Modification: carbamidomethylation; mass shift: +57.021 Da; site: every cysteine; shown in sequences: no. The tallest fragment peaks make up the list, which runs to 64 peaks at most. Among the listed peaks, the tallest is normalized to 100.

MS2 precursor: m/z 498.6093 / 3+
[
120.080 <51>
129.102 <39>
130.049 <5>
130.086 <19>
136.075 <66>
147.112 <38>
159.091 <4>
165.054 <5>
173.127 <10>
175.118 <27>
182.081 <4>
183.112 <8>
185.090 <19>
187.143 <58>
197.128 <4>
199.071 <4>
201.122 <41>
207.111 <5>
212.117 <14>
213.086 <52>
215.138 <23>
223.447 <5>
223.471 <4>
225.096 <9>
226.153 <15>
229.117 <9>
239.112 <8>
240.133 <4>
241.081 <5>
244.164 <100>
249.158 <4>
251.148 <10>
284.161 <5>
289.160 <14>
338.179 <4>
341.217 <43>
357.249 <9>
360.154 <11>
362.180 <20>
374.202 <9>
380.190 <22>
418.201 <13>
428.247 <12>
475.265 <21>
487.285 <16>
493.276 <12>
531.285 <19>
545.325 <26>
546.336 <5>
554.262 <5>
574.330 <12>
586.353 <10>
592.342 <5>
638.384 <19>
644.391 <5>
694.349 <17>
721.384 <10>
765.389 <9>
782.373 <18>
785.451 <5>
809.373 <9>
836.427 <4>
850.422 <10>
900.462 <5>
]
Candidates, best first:
- ELHLVEEVSTLPK, probability 99%
Modified residues: none | Precursor error: -5.1 ppm | Intensity explained: 36% | From protein: PDZ domain-containing protein 8 (Pdzd8, B9EJ80) | Position in protein: 807-819 | Species: Mus musculus | Stretches of unproven order: E1-H3, S9-T10
Assignments:
147.112 → y1
244.164 → y2
357.249 → y3
545.325 → y5
644.391 → y6
380.190 → b3
493.276 → b4
592.342 → b5
721.384 → b6
850.422 → b7
129.102 → y1-18
130.086 → y1-17
226.153 → y2-18
362.180 → b3-18
475.265 → b4-18
574.330 → b5-18
215.138 → a2

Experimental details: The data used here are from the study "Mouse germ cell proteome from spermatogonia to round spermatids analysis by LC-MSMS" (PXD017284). This sample is of Mus musculus origin. Sample conditions: material: male germ cells; fraction: fraction 1. Protease used: trypsin. Instrument: Q Exactive HF (fragmentation by HCD).